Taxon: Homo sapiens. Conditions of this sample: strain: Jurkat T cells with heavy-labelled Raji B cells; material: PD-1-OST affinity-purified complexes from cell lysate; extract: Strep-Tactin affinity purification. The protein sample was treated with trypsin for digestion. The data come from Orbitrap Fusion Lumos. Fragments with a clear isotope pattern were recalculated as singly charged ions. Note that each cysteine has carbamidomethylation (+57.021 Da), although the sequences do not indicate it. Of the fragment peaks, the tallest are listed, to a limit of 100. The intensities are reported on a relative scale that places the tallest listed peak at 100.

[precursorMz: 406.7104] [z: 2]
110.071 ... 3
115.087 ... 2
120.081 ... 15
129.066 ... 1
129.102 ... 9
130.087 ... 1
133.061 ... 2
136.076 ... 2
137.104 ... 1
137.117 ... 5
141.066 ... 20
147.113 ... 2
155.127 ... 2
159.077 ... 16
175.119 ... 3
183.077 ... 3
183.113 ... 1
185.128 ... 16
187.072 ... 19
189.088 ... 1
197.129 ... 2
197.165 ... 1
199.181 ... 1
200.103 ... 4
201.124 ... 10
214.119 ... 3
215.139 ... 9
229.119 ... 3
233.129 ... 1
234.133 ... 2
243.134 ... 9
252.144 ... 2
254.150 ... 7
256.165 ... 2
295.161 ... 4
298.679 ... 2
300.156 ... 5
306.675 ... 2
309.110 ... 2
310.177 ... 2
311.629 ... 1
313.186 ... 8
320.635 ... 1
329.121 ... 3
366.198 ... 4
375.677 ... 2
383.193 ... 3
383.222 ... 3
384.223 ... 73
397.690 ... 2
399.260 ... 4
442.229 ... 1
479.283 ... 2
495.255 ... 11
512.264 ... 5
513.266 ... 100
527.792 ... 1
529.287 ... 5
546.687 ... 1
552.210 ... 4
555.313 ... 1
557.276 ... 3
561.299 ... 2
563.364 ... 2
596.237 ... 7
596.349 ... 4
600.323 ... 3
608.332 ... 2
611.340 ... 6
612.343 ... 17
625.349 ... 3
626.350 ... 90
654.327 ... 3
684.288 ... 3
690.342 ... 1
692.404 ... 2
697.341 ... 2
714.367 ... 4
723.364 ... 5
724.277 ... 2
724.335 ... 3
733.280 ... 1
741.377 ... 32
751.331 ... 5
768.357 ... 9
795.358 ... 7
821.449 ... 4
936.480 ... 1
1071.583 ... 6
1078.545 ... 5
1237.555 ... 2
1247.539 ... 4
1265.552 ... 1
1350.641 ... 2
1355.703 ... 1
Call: ADLEAQR(+10) - firm
Elemental formula: C26[13C]6H55N7[15N]4O13; Theoretical neutral mass: 811.4063 Da; Mass error: -0.1 ppm; Bonds covered: 6 of 6; Source protein: Ras-related protein Rab-14 (RAB14, P61106); Location: 126-132; Protein's organism: Homo sapiens; Measured neutral mass: 811.406 Da; Residues whose order the peaks leave open: none
Annotated peaks: 513.266 y4, 626.350 y5, 384.223 y3, 741.377 y6, 187.072 b2, 159.077 a2, 185.128 y1, 495.255 y4-H2O, 201.124 internal DL-CO, 215.139 internal LE-CO, 243.134 internal LE, 313.186 y2, 300.156 b3, 723.364 y6-H2O, 200.103 internal AQ, 229.119 internal DL, 442.229 internal LEAQ